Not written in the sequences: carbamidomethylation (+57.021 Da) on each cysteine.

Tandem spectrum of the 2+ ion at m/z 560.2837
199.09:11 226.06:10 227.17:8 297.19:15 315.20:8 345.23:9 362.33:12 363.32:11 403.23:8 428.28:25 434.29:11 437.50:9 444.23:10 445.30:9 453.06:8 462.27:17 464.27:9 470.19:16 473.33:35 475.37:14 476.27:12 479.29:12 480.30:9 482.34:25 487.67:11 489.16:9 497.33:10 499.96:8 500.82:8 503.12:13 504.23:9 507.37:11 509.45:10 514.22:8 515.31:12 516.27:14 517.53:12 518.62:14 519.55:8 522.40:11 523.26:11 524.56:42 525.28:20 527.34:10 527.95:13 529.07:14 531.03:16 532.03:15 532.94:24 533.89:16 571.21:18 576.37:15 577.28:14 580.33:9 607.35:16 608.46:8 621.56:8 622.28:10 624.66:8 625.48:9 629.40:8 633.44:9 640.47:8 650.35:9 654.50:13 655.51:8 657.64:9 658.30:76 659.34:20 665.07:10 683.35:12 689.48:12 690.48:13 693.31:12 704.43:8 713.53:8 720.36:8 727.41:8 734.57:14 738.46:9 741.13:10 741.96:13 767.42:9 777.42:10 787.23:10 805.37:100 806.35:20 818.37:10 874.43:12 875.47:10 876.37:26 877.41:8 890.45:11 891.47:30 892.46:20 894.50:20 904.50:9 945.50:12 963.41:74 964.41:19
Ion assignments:
| m/z | ion |
|---|---|
| 470.19 | y3 |
| 571.21 | y4 |
| 658.30 | y5 |
| 805.37 | y6 |
| 876.37 | y7 |
| 963.41 | y8 |
| 315.20 | b4 |
| 462.27 | b5 |
| 650.35 | b7 |
| 453.06 | y3-NH3 |
| 473.33 | y8-H2O^2 |
| 226.06 | b3-H2O |
| 297.19 | b4-H2O |
| 818.37 | b8-H2O |
| 659.34 | y5 13C |
| 806.35 | y6 13C |
| 877.41 | y7 13C |
| 964.41 | y8 13C |
Shortlist:
1) GVSAFSTWEK[+8.0142] (near certain, 99%)
Molecular formula: C45[13C]6H74N10[15N]2O16
Theoretical neutral mass: 1118.5488 Da
Share of listed intensity explained: 33%
Cleavages seen: 6 of 9
Neutral mass: 1118.553 Da

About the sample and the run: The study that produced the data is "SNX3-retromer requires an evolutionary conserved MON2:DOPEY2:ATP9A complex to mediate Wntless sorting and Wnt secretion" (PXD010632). Sample origin: Homo sapiens. Experimental condition: strain: RPE-1; material: cell lysate; extract: GFP nanotrap immunoprecipitation; silac channels: GFP (light), GFP-SNX3 (medium), GFP-SNX12 (heavy). Peptides were generated by digestion with trypsin. Instrument used: LTQ Orbitrap Velos. Fragmentation used: CID. Expect fragment mass errors of up to 0.5 m/z.